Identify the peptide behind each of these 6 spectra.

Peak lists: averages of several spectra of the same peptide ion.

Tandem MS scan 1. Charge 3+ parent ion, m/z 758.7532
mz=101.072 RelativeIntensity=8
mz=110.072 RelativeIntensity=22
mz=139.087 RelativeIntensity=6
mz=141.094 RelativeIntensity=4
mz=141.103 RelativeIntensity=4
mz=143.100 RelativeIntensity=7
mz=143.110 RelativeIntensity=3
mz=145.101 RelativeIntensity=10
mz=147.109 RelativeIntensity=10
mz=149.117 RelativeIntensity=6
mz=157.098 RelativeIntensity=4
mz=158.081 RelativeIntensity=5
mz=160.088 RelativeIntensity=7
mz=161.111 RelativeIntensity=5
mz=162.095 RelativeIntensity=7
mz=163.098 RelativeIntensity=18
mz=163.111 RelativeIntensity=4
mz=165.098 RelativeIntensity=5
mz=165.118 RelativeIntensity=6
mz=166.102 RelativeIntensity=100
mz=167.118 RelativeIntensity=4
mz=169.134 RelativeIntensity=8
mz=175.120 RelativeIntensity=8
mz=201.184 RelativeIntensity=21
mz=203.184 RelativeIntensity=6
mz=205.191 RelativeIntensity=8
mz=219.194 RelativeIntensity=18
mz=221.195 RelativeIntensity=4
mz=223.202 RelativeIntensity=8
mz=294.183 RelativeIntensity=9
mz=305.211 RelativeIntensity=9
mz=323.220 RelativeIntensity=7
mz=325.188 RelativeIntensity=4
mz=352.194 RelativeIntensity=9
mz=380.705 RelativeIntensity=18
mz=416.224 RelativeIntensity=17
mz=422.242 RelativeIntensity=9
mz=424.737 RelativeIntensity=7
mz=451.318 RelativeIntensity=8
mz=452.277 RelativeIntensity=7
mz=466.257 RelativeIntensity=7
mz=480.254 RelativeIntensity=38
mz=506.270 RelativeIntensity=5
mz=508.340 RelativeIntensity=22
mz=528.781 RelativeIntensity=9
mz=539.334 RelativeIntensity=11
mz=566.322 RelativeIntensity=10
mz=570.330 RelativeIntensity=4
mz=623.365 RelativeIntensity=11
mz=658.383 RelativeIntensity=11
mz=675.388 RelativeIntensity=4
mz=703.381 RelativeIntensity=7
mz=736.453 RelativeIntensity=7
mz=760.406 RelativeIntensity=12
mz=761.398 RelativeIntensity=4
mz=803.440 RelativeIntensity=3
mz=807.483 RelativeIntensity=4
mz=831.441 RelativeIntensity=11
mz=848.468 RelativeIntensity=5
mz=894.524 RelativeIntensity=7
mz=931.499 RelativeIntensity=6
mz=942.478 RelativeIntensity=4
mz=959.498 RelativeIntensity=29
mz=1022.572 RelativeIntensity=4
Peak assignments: y1 +K(itraq8) = 451.318; y2 +G = 508.340; y3 +D = 623.365; y4 +L = 736.453; y5 +A = 807.483; y6 +S = 894.524; y7 +Q = 1022.572; y10++ +PPV = 658.383; b1 +(itraq8)-F = 452.277; b2 +N = 566.322; b3 +H = 703.381; b3++ = 352.194; b4 +G = 760.406; b4++ = 380.705; b5 +A = 831.441; b5++ = 416.224; b6 +Q = 959.498; b6++ = 480.254; b7++ +P = 528.781; b6-NH3 = 942.478; b12-NH3++ = 761.398; a3 = 675.388; a5 = 803.440; a6 = 931.499; int. PPV = 294.183; int. PVQ = 325.188; int. QPPV = 422.242; imm(Q) = 101.072; imm(H) = 110.072; whole tag = 305.211
Rank 1: (itraq8)-FNHGAQPPVQSALDGK(itraq8) (confidence 0.99)
Modified residues: an iTRAQ 8-plex tag on the N-terminus and an iTRAQ 8-plex tag on K16; Bond coverage: 14 of 15

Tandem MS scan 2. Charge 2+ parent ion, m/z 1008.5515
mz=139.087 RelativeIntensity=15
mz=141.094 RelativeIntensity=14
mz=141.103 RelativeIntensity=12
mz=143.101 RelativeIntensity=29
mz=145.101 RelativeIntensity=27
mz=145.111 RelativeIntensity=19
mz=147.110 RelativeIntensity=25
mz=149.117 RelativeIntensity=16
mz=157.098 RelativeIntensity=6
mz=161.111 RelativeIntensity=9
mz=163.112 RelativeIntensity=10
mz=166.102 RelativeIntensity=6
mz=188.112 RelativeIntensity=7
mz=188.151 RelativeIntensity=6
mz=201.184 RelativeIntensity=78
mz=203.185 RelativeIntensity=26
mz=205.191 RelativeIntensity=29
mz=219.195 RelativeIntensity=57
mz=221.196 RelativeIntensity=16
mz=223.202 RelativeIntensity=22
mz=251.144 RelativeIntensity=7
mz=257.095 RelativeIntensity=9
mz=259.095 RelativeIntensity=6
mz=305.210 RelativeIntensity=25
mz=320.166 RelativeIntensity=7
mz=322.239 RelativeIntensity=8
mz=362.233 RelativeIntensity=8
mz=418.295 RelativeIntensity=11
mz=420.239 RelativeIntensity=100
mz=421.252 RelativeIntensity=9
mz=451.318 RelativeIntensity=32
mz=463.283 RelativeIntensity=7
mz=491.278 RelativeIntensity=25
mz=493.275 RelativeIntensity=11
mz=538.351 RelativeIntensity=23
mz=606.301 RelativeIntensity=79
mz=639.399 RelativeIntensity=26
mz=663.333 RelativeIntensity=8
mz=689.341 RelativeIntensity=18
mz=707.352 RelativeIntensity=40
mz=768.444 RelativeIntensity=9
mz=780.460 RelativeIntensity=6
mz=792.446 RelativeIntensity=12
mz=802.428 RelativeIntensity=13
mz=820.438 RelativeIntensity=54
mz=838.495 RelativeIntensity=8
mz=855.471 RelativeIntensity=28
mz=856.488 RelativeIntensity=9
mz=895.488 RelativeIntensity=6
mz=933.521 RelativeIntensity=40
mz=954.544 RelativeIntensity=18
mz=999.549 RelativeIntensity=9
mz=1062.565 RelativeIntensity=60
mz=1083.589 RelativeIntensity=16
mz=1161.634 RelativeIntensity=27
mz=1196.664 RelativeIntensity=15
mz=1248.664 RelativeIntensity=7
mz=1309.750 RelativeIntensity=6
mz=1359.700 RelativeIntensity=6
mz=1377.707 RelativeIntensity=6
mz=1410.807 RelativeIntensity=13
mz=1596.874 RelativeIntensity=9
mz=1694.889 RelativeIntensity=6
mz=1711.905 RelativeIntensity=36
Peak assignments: y1 +K(itraq8) = 451.318; y2 +S = 538.351; y3 +T = 639.399; y4 +E = 768.444; y5 +S = 855.471; y6 +V = 954.544; y7 +E = 1083.589; y8 +L = 1196.664; y9 +L = 1309.750; y10 +T = 1410.807; y12 +AD = 1596.874; b1 +(itraq8)-D = 420.239; b2 +A = 491.278; b3 +D = 606.301; b4 +T = 707.352; b5 +L = 820.438; b6 +L = 933.521; b7 +E = 1062.565; b8 +V = 1161.634; b9 +S = 1248.664; b10 +E = 1377.707; b4-H2O = 689.341; b5-H2O = 802.428; b10-H2O = 1359.700; a2 = 463.283; a5 = 792.446; precursor-H2O++ = 999.549; whole tag = 305.210; y5 13C = 856.488
Rank 1: (itraq8)-DADTLLEVSETSK(itraq8) (confidence 0.99)
Modified residues: an iTRAQ 8-plex tag on the N-terminus and an iTRAQ 8-plex tag on K13; Bond coverage: 12 of 12

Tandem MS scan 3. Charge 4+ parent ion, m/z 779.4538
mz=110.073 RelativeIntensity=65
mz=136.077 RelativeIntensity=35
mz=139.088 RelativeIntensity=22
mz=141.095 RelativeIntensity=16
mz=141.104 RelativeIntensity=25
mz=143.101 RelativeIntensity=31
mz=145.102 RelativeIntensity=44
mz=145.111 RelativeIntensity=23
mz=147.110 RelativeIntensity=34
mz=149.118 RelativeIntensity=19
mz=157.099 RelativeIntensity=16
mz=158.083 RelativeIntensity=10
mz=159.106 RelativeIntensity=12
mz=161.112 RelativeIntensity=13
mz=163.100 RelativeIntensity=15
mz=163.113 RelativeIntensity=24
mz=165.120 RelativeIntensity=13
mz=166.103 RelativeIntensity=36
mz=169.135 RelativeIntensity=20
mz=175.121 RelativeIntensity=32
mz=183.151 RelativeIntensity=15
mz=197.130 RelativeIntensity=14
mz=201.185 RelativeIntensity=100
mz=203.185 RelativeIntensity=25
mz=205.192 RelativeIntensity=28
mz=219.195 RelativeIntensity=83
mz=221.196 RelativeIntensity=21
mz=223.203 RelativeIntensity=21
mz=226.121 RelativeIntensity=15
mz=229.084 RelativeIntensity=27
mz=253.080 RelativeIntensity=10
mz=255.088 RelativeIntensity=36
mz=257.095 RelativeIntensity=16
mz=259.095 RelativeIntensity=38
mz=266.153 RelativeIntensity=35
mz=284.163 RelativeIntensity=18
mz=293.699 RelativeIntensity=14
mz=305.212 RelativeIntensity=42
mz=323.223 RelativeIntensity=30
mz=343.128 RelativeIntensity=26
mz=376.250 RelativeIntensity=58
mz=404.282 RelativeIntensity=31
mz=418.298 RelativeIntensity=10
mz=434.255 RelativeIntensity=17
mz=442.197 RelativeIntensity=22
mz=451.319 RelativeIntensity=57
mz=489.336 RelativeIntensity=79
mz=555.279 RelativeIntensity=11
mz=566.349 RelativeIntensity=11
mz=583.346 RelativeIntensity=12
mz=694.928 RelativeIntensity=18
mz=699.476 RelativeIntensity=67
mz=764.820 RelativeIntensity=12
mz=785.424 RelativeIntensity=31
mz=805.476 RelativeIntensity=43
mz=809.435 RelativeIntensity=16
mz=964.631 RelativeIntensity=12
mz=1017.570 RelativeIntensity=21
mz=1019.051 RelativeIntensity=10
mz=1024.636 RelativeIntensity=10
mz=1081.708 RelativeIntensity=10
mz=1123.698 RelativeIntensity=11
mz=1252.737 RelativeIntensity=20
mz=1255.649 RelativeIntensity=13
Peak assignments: y1 +K(itraq8) = 451.319; y2 +D = 566.349; y5 +PAA = 805.476; y13++ = 1017.570; b1 +(itraq8)-A = 376.250; b2 +L = 489.336; b4 +PL = 699.476; b8 = 1081.708; b7-H2O = 964.631; int. PVS-H2O = 266.153; int. PVS = 284.163; imm(H) = 110.073; whole tag = 305.212
Rank 1: (itraq8)-ALPLPVSVPSHC(cam)ALMK(itraq8)PAADK(itraq8) (confidence 0.90)
Modified residues: an iTRAQ 8-plex tag on the N-terminus, carbamidomethylation on C12, an iTRAQ 8-plex tag on K16 and an iTRAQ 8-plex tag on K21; Bond coverage: 7 of 20

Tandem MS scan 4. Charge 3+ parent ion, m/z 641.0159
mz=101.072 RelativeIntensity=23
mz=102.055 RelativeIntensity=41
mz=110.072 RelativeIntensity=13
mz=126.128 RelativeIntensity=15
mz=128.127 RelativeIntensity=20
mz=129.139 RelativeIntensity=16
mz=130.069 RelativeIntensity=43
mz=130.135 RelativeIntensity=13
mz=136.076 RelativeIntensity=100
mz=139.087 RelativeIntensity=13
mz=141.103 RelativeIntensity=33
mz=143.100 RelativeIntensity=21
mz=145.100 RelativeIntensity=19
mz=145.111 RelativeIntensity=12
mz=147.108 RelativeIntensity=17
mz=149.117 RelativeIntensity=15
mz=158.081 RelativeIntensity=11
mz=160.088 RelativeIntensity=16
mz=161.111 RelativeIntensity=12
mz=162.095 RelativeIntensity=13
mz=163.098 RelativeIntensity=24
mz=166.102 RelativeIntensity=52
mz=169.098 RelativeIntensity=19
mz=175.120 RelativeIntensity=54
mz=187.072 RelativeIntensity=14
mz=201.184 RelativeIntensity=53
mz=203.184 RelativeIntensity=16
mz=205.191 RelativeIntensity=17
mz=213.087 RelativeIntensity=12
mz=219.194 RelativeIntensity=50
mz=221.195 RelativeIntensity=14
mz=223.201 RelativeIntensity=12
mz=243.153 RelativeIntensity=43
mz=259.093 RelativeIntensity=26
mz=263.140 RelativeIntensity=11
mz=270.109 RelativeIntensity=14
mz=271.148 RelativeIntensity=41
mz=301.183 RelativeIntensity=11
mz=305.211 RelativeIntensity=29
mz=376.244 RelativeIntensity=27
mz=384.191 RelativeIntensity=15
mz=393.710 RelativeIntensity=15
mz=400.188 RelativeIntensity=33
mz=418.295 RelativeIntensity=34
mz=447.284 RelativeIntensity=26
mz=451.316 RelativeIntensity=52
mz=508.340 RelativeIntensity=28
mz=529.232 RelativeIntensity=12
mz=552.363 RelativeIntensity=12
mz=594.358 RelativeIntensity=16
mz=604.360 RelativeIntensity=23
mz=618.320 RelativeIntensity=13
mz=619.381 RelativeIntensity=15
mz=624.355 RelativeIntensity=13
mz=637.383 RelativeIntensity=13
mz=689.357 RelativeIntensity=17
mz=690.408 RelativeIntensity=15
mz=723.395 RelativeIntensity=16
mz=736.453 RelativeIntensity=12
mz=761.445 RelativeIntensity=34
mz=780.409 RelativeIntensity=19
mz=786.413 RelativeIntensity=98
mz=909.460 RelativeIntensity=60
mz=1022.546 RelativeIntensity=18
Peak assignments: y1 +R = 175.120; y5 = 618.320; y6 +A = 689.357; y7 +P = 786.413; y7++ = 393.710; b1 +(itraq8)-A = 376.244; b2 +A = 447.284; b3 +F = 594.358; b4 +E = 723.395; b5 +G = 780.409; b6 +E = 909.460; b7 +L = 1022.546; int. PASQ = 384.191; imm(Q) = 101.072; imm(E) = 102.055; whole tag = 305.211
Rank 1: (itraq8)-AAFEGELIPASQIDR (confidence 0.99)
Modified residues: an iTRAQ 8-plex tag on the N-terminus; Bond coverage: 11 of 14

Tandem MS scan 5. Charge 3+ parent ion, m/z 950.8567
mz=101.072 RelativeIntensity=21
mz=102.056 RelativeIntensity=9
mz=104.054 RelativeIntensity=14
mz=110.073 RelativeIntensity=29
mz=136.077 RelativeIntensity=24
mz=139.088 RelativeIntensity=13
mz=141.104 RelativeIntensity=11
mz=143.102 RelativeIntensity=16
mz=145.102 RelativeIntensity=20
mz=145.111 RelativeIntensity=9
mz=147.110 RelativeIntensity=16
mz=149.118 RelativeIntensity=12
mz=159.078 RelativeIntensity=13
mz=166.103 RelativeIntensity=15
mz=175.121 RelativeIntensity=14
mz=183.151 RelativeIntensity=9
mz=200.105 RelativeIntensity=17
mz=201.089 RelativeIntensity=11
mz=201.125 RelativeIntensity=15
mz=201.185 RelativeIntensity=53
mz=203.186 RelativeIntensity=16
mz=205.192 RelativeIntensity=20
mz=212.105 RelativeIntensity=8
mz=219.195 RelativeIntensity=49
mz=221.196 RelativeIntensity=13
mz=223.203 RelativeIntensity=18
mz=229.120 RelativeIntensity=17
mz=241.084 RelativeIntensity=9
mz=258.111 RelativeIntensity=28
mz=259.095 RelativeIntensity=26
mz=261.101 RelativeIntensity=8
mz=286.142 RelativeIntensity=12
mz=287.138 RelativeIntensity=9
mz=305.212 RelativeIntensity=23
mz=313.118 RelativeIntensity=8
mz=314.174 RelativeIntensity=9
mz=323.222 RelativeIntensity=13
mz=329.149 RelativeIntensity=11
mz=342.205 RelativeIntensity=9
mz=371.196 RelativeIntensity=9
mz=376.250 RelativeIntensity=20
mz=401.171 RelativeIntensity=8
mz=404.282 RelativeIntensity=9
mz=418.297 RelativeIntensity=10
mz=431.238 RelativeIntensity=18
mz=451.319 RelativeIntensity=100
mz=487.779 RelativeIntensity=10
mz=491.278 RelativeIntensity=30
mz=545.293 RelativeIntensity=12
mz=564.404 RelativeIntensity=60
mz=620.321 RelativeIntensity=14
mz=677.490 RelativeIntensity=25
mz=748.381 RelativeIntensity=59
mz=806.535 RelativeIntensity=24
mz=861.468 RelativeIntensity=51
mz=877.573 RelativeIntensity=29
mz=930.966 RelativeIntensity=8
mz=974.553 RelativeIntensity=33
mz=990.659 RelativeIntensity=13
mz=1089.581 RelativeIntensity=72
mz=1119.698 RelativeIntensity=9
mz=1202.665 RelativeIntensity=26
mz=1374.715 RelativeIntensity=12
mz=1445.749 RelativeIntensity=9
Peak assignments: y1 +K(itraq8) = 451.319; y2 +L = 564.404; y3 +I = 677.490; y4 +E = 806.535; y5 +A = 877.573; y6 +L = 990.659; y7 +E = 1119.698; b1 +(itraq8)-A = 376.250; b2 +D = 491.278; b3 +E = 620.321; b4 +Q = 748.381; b5 +I = 861.468; b6 +L = 974.553; b7 +D = 1089.581; b8 +I = 1202.665; b10 +GD = 1374.715; b11 +A = 1445.749; int. AS = 159.078; int. AQ = 200.105; int. AE = 201.089; int. LD-CO = 201.125; int. LD = 229.120; int. EQ = 258.111; int. DIG = 286.142; int. SAQ = 287.138; int. ELA = 314.174; int. AQE = 329.149; int. ILD = 342.205; int. EQI = 371.196; int. DIGD = 401.171; imm(Q) = 101.072; imm(E) = 102.056; whole tag = 305.212
Rank 1: (itraq8)-ADEQILDIGDASAQELAEILK(itraq8) (confidence 0.99)
Modified residues: an iTRAQ 8-plex tag on the N-terminus and an iTRAQ 8-plex tag on K21; Bond coverage: 17 of 20

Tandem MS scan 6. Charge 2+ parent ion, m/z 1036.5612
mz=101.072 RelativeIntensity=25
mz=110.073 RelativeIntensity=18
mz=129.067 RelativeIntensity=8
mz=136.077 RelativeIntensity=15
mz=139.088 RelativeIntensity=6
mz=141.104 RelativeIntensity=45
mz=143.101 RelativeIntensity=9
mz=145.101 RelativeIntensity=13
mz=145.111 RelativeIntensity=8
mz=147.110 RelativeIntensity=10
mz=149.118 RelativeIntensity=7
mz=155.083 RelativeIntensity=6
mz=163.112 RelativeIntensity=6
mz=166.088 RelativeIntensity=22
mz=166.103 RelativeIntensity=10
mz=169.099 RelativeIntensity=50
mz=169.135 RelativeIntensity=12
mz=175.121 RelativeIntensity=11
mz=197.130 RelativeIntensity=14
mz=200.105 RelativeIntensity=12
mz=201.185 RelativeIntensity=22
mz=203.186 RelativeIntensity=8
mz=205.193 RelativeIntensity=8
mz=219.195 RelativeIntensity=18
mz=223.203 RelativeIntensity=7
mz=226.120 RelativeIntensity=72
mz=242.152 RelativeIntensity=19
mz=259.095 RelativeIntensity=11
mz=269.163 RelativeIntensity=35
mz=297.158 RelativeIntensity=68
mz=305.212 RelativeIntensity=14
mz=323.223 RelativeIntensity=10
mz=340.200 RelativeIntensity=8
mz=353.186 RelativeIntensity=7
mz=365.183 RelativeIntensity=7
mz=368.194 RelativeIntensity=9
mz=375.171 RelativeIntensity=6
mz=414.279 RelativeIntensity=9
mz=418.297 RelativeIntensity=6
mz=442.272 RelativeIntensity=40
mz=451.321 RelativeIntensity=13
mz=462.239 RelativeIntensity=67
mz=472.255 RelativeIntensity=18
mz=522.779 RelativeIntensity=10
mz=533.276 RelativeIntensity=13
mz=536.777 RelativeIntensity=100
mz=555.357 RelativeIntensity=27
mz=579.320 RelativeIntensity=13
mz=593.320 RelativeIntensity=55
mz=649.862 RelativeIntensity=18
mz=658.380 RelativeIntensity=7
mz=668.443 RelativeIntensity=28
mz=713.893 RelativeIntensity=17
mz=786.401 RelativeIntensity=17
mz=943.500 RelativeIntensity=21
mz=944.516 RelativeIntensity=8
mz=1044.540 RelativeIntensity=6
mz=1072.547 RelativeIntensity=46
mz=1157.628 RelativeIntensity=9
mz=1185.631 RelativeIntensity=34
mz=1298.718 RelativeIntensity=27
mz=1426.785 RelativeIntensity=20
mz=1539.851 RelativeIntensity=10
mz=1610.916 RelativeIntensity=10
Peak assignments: y1 +F = 166.088; y4 +AGA = 365.183; y5 +P = 462.239; y6 +A = 533.276; b1 +(itraq8)-H = 442.272; b2 +L = 555.357; b3 +I = 668.443; b5 +C(cam)D = 943.500; b6 +E = 1072.547; b7 +I = 1185.631; b8 +L = 1298.718; b8++ = 649.862; b9 +Q = 1426.785; b9++ = 713.893; b10 +L = 1539.851; b11 +A = 1610.916; a1 = 414.279; a6 = 1044.540; a7 = 1157.628; int. AGA = 200.105; int. PAG = 226.120; int. APAG = 297.158; imm(Q) = 101.072; imm(H) = 110.073; whole tag = 305.212; b5 13C = 944.516
Rank 1: (itraq8)-HLIC(cam)DEILQLAPAGAF (confidence 0.99)
Modified residues: an iTRAQ 8-plex tag on the N-terminus and carbamidomethylation on C4; Bond coverage: 12 of 15

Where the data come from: organism=Escherichia coli. The experiment used HCD for fragmentation.